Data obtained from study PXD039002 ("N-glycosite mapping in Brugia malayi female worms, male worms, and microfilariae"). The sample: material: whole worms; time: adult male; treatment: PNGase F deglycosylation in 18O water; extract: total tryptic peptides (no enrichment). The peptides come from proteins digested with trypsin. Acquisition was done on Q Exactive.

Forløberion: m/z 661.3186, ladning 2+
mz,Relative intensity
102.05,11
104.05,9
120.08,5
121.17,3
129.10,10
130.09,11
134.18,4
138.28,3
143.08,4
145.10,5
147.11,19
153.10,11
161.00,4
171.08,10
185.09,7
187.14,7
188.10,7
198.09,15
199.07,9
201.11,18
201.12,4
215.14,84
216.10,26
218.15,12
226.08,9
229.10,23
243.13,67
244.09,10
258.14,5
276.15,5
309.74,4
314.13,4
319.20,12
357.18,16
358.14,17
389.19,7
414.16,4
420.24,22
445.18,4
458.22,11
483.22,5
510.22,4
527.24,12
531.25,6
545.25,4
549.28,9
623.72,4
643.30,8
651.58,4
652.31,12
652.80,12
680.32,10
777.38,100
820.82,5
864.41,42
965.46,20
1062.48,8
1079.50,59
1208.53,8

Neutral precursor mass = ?
The expression (m/z − 1.00728) × 2 evaluates to 1320.623 Da.

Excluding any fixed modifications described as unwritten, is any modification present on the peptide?
No, none.

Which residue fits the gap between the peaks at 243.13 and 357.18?
Subtraction gives 114.05, which matches the residue mass of asparagine (N) (114.04).

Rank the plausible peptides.
LENTSPMETTAK
Confidence: firm, 99%

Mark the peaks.
- 147.11: y1+
- 218.15: y2+
- 319.20: y3+
- 420.24: y4+
- 549.28: y5+
- 680.32: y6+
- 777.38: y7+
- 389.19: y7++
- 864.41: y8+
- 965.46: y9+
- 1079.50: y10+
- 1208.53: y11+
- 243.13: b2+
- 357.18: b3+
- 458.22: b4+
- 545.25: b5+
- 129.10: y1-H2O+
- 130.09: y1-NH3+
- 201.12: y2-NH3+
- 1062.48: y10-NH3+
- 531.25: y10-H2O++
- 527.24: b5-H2O+
- 215.14: a2+
- 652.31: precursor-H2O++
- 652.80: precursor-NH3++
- 185.09: int(SP)
- 188.10: int(NT-CO)
- 198.09: int(NT-H2O)
- 201.11: int(PM-CO)
- 216.10: int(NT)
- 226.08: int(EN-H2O)
- 229.10: int(PM)
- 244.09: int(EN)
- 358.14: int(PME)
- 445.18: int(SPME)
- 102.05: immonium E
- 104.05: immonium M

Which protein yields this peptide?
Bm6990 (Bm6990, A0A1U7F3R9), residues 1711 to 1722 (not unique: other genes encoding it, 1).

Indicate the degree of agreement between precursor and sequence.
Calculated m/z: 661.3188; error: -0.4 ppm.

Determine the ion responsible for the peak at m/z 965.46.
For m/z 965.46, the assignment is y9+: the last 9 residues (TSPMETTAK), charge 1+.